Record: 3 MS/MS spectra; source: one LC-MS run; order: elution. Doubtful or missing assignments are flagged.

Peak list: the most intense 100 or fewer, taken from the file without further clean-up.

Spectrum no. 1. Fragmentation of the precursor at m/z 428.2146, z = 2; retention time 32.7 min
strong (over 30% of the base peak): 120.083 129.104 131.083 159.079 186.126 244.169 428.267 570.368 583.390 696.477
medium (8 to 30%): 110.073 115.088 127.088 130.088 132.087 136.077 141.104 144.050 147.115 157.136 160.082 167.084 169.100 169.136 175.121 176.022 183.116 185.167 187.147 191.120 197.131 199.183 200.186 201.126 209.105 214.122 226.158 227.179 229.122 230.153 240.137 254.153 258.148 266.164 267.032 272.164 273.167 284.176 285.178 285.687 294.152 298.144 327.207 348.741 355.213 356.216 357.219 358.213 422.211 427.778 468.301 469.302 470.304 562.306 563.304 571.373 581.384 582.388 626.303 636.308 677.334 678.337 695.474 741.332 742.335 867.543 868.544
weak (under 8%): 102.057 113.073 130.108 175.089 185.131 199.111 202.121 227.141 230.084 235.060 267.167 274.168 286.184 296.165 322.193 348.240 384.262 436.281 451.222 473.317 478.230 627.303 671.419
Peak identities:
120.083,imm(F)
129.104,y1-H2O
130.088,y1-NH3
130.108,y1-H2O M+1
147.115,y1
201.126,a2
229.122,b2
230.153,y2-CH4SO
258.148,a3
294.152,y2
358.213,y4-CH4SO
422.211,y4
562.306,y6-CH4SO
563.304,y6-CH4SO M+1
626.303,y6
627.303,y6 M+1
677.334,y7-CH4SO
678.337,y7-CH4SO M+1
741.332,y7
742.335,y7 M+1
Sequence: IDGFGAM[+15.9949]K with an M+1 precursor (moderate, 75%)

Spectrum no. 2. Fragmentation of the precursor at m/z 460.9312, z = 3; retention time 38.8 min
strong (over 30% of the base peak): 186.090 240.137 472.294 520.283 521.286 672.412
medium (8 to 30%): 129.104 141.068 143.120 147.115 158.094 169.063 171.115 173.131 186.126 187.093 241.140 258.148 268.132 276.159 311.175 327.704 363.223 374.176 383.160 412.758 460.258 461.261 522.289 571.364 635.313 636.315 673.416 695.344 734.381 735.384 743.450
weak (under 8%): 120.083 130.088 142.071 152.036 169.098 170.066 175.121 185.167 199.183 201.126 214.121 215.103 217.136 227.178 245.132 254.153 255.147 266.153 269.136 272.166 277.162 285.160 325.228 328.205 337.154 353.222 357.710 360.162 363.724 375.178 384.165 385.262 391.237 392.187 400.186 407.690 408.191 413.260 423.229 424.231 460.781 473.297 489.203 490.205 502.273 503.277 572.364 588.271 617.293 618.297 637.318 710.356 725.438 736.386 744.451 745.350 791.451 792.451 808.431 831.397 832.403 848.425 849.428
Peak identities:
120.083,b2-NH3 2+
129.104,y1-H2O
130.088,y1-NH3
147.115,y1
186.126,y2-H2O
258.148,y5-H2O 2+
618.297,b5-NH3
Sequence: VRSEYVIEVTGK with an M+1 precursor (moderate, 70%)

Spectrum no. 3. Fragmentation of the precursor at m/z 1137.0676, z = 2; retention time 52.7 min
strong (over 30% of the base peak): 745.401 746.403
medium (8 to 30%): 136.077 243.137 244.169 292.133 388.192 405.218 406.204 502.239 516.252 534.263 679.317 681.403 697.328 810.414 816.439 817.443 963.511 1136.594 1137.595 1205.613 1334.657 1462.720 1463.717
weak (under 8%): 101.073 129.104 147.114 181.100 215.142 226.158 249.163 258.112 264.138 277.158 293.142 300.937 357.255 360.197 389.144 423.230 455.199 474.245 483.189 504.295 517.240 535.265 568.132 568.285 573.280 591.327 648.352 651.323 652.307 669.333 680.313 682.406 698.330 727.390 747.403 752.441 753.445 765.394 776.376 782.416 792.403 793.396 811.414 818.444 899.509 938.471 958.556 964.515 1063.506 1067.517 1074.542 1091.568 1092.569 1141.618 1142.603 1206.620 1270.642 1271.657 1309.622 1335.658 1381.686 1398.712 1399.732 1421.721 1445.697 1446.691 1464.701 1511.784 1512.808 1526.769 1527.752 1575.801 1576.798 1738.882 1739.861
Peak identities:
101.073,imm(Q)
129.104,y1-H2O
136.077,imm(Y)
147.114,y1
215.142,a2
226.158,y2-H2O
243.137,b2
244.169,y2
249.163,int LY-CO
258.112,int QE
264.138,int YQ-CO
277.158,int LY
292.133,int YQ
357.255,y3
388.192,b3-H2O
405.218,int LYQ
406.204,b3
455.199,int YQY
502.239,int PGSM[+15.9949]L
504.295,y4
516.252,b4-H2O
517.240,b4-NH3
534.263,b4
535.265,b4 M+1
568.285,int LYQY
591.327,y5
648.352,y6
669.333,a5
679.317,b5-H2O
681.403,y7-CH4SO
682.406,y7-CH4SO M+1
697.328,b5
698.330,b5 M+1
727.390,y7-H2O
745.401,y7
746.403,y7 M+1
747.403,y7 M+2
752.441,y8-CH4SO
753.445,y8-CH4SO M+1
782.416,a6
792.403,b6-H2O
810.414,b6
811.414,b6 M+1
816.439,y8
817.443,y8 M+1
818.444,y8 M+2
899.509,y9-CH4SO
938.471,b7
963.511,y9
964.515,y9 M+1
1067.517,b8
1074.542,y10-NH3
1091.568,y10
1092.569,y10 M+1
1141.618,y11-CH4SO
1205.613,y11
1206.620,y11 M+1
1309.622,b10
1334.657,y12
1335.658,y12 M+1
1398.712,y13-CH4SO
1445.697,y13-NH3
1446.691,y13-NH3 M+1
1462.720,y13
1463.717,y13 M+1
1575.801,y14
1576.798,y14 M+1
1738.882,y15
Sequence: ELYQYIQENQFAPGSM[+15.9949]LPK with an M+1 precursor (very high, 99%)

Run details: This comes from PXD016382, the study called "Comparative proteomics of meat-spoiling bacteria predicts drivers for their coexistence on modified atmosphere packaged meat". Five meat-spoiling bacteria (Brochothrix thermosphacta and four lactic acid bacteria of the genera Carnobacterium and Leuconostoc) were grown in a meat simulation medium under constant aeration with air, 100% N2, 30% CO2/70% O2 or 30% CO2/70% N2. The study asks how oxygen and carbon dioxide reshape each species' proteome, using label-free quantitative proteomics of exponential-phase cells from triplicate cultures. Sample details: material: bacterial cells; medium: meat simulation medium; time: exponential growth phase. Protein digestion was performed with trypsin. Peptides were fragmented with HCD and the spectra were recorded on Q Exactive HF-X.